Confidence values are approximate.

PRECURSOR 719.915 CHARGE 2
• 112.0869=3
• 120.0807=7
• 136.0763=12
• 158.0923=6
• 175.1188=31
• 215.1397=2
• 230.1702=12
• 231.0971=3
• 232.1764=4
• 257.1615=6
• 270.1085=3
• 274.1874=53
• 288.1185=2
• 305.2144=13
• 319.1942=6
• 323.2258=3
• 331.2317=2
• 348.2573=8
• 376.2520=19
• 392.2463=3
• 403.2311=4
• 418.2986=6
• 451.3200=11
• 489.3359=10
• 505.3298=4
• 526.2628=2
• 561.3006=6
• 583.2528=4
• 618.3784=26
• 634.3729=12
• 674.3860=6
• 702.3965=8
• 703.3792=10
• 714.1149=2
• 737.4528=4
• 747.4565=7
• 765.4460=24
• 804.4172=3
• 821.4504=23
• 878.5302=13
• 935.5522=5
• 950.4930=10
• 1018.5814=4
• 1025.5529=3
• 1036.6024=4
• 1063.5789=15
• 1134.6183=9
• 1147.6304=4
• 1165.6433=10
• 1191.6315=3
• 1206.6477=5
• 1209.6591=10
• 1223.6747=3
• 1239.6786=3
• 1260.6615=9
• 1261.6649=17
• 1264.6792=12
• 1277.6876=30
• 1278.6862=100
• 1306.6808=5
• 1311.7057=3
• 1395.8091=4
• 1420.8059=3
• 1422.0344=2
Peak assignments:
175.1188	y1
274.1874	y2
403.2311	y3
561.3006	y5
674.3860	y6
821.4504	y7
950.4930	y8
1063.5789	y9
376.2520	b1
489.3359	b2
618.3784	b3
765.4460	b4
878.5302	b5
935.5522	b6
1036.6024	b7
1165.6433	b8
158.0923	y1-NH3
257.1615	y2-NH3
1018.5814	b7-H2O
1147.6304	b8-H2O
348.2573	a1
737.4528	a4
231.0971	internal TE
270.1085	internal GTE-H2O
288.1185	internal GTE
112.0869	immonium R-NH3
120.0807	immonium F
305.2144	tag ion
Top candidate: [TMTpro]-ALEFLGTEVR [99%]
Calculated mass: 1437.8152 Da
Backbone bonds with an ion: 9 of 9
Order not shown by the fragments: none

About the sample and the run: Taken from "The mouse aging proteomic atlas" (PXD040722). Sampled organism(s): Mus musculus. The protease here was trypsin. Data acquired on Orbitrap Fusion Lumos.